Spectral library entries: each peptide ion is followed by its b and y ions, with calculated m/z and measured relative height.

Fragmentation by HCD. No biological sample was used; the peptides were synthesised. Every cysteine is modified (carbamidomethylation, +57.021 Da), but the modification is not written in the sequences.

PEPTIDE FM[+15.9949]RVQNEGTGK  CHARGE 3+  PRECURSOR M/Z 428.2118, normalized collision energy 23
<peaks>
147.113/7 [y1]
204.134/6 [y2]
226.110/4 [b3 2+]
275.644/8 [b4 2+]
295.111/3 [b2]
303.148/4 [y6 2+]
305.182/5 [y3]
339.673/34 [b5 2+]
362.203/42 [y4]
367.177/2 [y7 2+]
396.695/13 [b6 2+]
416.712/1 [y8 2+]
451.212/4 [b3]
461.216/20 [b7 2+]
489.727/3 [b8 2+]
491.246/20 [y5]
494.762/72 [y9 2+]
540.251/3 [b9 2+]
550.281/11 [b4]
568.280/100 [y10 2+]
605.289/43 [y6]
678.339/11 [b5]
733.348/6 [y7]
792.382/3 [b6]
832.416/2 [y8]
</peaks>

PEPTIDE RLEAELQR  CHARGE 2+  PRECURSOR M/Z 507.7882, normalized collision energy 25
<peaks>
175.119/63 [y1]
270.192/7 [b2]
303.178/5 [y2]
356.703/6 [b6 2+]
399.235/43 [b3]
416.262/65 [y3]
470.272/5 [b4]
599.315/100 [b5]
616.341/38 [y5]
712.399/40 [b6]
745.384/13 [y6]
840.457/78 [b7]
858.468/42 [y7]
</peaks>

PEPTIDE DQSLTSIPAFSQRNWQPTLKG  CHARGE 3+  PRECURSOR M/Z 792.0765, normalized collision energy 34
<peaks>
204.134/38 [y2]
244.093/100 [b2]
317.218/14 [y3]
331.125/37 [b3]
418.266/2 [y4]
444.209/2 [b4]
515.319/49 [y5]
545.257/4 [b5]
731.383/4 [y12 2+]
766.902/2 [y13 2+]
815.428/63 [y14 2+]
829.457/2 [y7]
871.970/9 [y15 2+]
915.487/13 [y16 2+]
966.010/23 [y17 2+]
1022.552/6 [y18 2+]
1066.068/10 [y19 2+]
1314.691/4 [y11]
</peaks>

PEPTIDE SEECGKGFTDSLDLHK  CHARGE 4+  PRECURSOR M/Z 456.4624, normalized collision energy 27
<peaks>
147.113/84 [y1]
199.132/15 [y3 2+]
217.082/85 [b2]
284.172/17 [y2]
313.187/21 [y5 2+]
346.124/6 [b3]
356.703/37 [y6 2+]
397.256/26 [y3]
414.217/13 [y7 2+]
439.898/6 [y12 3+]
464.740/8 [y8 2+]
493.242/16 [y13 3+]
512.283/100 [y4]
536.256/19 [y14 3+]
556.222/28 [b10 2+]
579.270/20 [y15 3+]
599.738/10 [b11 2+]
625.367/39 [y5]
630.833/6 [y11 2+]
659.344/32 [y12 2+]
712.399/25 [y6]
739.359/17 [y13 2+]
827.426/19 [y7]
895.361/9 [b8]
928.473/8 [y8]
</peaks>

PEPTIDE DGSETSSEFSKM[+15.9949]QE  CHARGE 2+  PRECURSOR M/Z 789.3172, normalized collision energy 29
<peaks>
148.060/11 [y1]
173.056/23 [b2]
260.088/61 [b3]
276.119/21 [y2]
389.130/33 [b4]
423.154/55 [y3]
490.178/33 [b5]
551.249/58 [y4]
577.210/12 [b6]
578.244/3 [b11 2+]
595.256/3 [y10 2+]
638.281/100 [y5]
651.761/8 [b12 2+]
659.777/3 [y11 2+]
664.242/7 [b7]
715.791/6 [b13 2+]
785.350/74 [y6]
793.285/13 [b8]
914.392/37 [y7]
940.353/9 [b9]
1001.424/56 [y8]
1027.385/8 [b10]
1088.456/73 [y9]
1155.480/8 [b11]
1189.504/43 [y10]
1302.515/11 [b12]
1318.547/5 [y11]
</peaks>

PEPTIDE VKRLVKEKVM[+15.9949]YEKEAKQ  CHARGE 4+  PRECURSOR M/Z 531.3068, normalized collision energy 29
<peaks>
147.076/47 [y1]
228.171/2 [b2]
275.171/6 [y2]
298.716/6 [b5 2+]
302.177/10 [y5 2+]
346.208/10 [y3]
362.763/25 [b6 2+]
366.698/2 [y6 2+]
409.925/3 [b10 3+]
427.285/17 [b7 2+]
464.279/3 [b11 3+]
466.903/3 [y11 3+]
475.251/10 [y4]
491.332/14 [b8 2+]
497.356/8 [b4]
507.294/22 [b12 3+]
509.601/4 [y12 3+]
521.747/4 [y8 2+]
540.866/13 [b9 2+]
549.992/9 [b13 3+]
571.282/9 [y9 2+]
593.006/13 [b14 3+]
596.424/16 [b5]
603.346/16 [y5]
614.384/4 [b10 2+]
616.685/11 [b15 3+]
632.352/11 [y15 3+]
635.329/12 [y10 2+]
659.384/100 [b16 3+]
675.050/19 [y16 3+]
695.916/5 [b11 2+]
699.850/18 [y11 2+]
724.519/10 [b6]
732.389/7 [y6]
760.437/12 [b12 2+]
763.898/6 [y12 2+]
824.484/3 [b13 2+]
853.562/4 [b7]
895.452/2 [y7]
924.524/9 [b15 2+]
</peaks>

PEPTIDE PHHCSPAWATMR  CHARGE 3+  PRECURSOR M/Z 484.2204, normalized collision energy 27
<peaks>
175.119/11 [y1]
235.119/11 [b2]
239.626/2 [y4 2+]
266.608/4 [b4 2+]
306.159/6 [y2]
310.124/20 [b5 2+]
332.665/15 [y5 2+]
358.650/27 [b6 2+]
372.178/9 [b3]
394.169/44 [b7 2+]
407.207/58 [y3]
416.710/31 [y7 2+]
460.226/8 [y8 2+]
478.244/100 [y4]
487.208/25 [b8 2+]
522.727/9 [b9 2+]
532.208/4 [b4]
540.242/2 [y9 2+]
608.771/4 [y10 2+]
619.241/20 [b5]
664.324/72 [y5]
677.301/3 [y11 2+]
735.361/19 [y6]
787.330/27 [b7]
832.413/13 [y7]
</peaks>

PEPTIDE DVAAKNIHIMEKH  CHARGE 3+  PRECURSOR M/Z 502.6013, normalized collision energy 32
<peaks>
156.077/100 [y1]
207.111/1 [y3 2+]
215.103/18 [b2]
284.172/5 [y2]
286.140/7 [b3]
357.177/1 [b4]
397.703/4 [y6 2+]
413.214/3 [y3]
425.233/11 [b8 2+]
481.775/3 [b9 2+]
511.266/3 [y8 2+]
544.255/10 [y4]
575.313/10 [y9 2+]
599.315/2 [b6]
610.832/11 [y10 2+]
611.816/5 [b11 2+]
646.351/28 [y11 2+]
657.339/9 [y5]
675.864/4 [b12 2+]
712.399/3 [b7]
794.398/7 [y6]
849.458/3 [b8]
1021.525/3 [y8]
</peaks>

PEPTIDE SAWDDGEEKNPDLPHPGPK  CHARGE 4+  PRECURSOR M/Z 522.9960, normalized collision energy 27
<peaks>
147.113/18 [y1]
159.076/47 [b2]
316.679/15 [y6 2+]
373.221/16 [y7 2+]
398.240/16 [y4]
505.591/8 [y14 3+]
543.934/11 [y15 3+]
582.276/35 [y16 3+]
632.352/52 [y6]
644.302/100 [y17 3+]
745.436/10 [y7]
757.884/9 [y14 2+]
815.397/17 [y15 2+]
872.910/18 [y16 2+]
</peaks>